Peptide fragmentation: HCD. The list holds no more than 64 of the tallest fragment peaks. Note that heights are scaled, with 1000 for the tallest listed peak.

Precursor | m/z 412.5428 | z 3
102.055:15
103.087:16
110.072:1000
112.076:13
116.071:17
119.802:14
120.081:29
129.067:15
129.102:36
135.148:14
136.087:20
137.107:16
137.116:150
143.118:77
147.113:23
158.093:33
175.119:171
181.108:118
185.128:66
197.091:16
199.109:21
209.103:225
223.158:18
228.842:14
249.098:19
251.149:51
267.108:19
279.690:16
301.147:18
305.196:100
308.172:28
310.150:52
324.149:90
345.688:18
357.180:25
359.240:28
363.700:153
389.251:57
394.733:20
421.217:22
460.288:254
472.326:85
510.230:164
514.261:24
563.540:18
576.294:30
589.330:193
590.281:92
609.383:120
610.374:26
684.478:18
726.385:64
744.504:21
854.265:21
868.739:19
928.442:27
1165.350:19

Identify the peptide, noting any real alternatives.
HAVSDHEATLR
Conf.: almost certain
Competing matches: n/a

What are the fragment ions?
110.072 is H immonium; 460.288 is y4; 209.103 is b2; 589.330 is y5; 175.119 is y1; 510.230 is b5; 363.700 is y6++; 181.108 is a2; 324.149 is b6++; 726.385 is y6; 389.251 is y3; 158.093 is y1-NH3; 308.172 is b3; 928.442 is y8; 514.261 is y9++; 267.108 is int(HE); 249.098 is int(HE-H2O); 102.055 is E immonium

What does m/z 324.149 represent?
It is b6++ at m/z 324.149: the first 6 residues (HAVSDH), charge 2+.